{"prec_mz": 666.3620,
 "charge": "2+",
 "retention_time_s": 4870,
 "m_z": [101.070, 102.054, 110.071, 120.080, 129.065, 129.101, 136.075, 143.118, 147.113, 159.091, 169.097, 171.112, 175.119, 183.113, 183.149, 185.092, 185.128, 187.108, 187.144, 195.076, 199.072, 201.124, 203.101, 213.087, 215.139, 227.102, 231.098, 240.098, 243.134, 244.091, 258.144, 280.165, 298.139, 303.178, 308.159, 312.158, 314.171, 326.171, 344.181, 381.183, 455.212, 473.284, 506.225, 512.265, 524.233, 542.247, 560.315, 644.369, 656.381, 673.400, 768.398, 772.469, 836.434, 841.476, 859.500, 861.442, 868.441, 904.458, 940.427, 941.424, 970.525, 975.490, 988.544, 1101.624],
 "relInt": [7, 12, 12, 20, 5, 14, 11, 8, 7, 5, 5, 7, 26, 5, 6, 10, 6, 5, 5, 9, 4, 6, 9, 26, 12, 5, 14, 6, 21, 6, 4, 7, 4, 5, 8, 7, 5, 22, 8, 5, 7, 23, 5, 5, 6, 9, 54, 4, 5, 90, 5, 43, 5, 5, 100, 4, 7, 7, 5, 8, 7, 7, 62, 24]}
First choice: ETLESVISGLQR (prob. 99%)
PTMs: none
Formula: C56H98N16O21
Backbone bonds with an ion: 9 of 11
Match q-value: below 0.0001
Precursor neutral mass: 1330.709 Da
Stretches of unproven order: E1-T2, G9-L10
Ion assignments: 859.500 -> y8 | 673.400 -> y6 | 988.544 -> y9 | 560.315 -> y5 | 772.469 -> y7 | 213.087 -> b2-H2O | 175.119 -> y1 | 1101.624 -> y10 | 473.284 -> y4 | 326.171 -> b3-H2O | 243.134 -> int LE | 231.098 -> b2 | 102.054 -> a1 | 215.139 -> int TL | 542.247 -> b5-H2O | 203.101 -> a2 | 344.181 -> b3 | 143.118 -> int GL-CO | 101.070 -> imm(Q) | 455.212 -> b4-H2O | 171.112 -> int GL | 970.525 -> y9-H2O | 201.124 -> int IS | 187.144 -> int TL-CO | 303.178 -> y2 | 169.097 -> int SV-H2O | 187.108 -> int SV | 183.113 -> int IS-H2O | 258.144 -> int ISG

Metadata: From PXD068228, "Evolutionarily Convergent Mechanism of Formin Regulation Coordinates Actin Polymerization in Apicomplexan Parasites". Material from Toxoplasma gondii ME49 was analysed. Experimental condition: strain: ME49; extract: in-gel tryptic digest. Protein cleavage by trypsin. Recorded on Orbitrap Eclipse.